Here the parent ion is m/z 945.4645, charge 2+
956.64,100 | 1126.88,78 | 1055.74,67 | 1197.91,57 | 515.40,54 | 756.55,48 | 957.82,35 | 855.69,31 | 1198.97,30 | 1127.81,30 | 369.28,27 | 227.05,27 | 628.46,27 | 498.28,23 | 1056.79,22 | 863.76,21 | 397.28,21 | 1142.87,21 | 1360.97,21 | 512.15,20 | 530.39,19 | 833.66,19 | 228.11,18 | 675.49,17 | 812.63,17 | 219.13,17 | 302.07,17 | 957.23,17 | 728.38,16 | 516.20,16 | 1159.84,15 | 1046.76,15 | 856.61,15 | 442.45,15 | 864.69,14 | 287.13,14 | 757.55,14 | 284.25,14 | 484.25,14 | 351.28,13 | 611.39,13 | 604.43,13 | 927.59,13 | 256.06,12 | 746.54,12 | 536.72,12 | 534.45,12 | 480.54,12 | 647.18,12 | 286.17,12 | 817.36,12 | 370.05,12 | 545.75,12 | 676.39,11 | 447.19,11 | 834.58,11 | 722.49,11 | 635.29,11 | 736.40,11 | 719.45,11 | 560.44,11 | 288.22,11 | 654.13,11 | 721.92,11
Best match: EDGIDYAAVTVQLPGGER
Certainty: 0.99
Not ruled out: none close
Modifications: none; Precursor error: -1.2 ppm; Share of listed intensity explained: 52%; Bond coverage: 9 of 17; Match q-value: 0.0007; Order taken from the database: E1-D5, P14-R18
Explained peaks: y(5) (515.40), y(6) (628.46), y(7) (756.55), y(8) (855.69), y(9) (956.64), y(10) (1055.74), y(11) (1126.88), y(12) (1197.91), y(13) (1360.97), b(5) (530.39), b(3)-H2O (284.25), b(4)-H2O (397.28), b(6)-H2O (675.49), b(7)-H2O (746.54), a(7) (736.40), y(5) isotope (516.20), y(7) isotope (757.55), y(8) isotope (856.61), y(10) isotope (1056.79), y(11) isotope (1127.81), y(12) isotope (1198.97)

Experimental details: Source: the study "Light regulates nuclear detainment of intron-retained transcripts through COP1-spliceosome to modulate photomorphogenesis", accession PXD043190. The sample was taken from Arabidopsis thaliana. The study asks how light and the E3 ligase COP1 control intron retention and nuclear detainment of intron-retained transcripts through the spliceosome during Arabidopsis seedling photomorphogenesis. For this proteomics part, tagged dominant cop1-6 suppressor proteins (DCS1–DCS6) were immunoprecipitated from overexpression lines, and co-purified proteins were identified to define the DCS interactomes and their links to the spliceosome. Recorded for this sample: genotype: DCS4 overexpression (Flag tag); treatment: immunoprecipitation bait DCS4 (Flag tag). The peptides result from digestion with trypsin. Spectra were recorded on Orbitrap Fusion using HCD fragmentation. The fragment scans are low resolution (about ±0.5 m/z).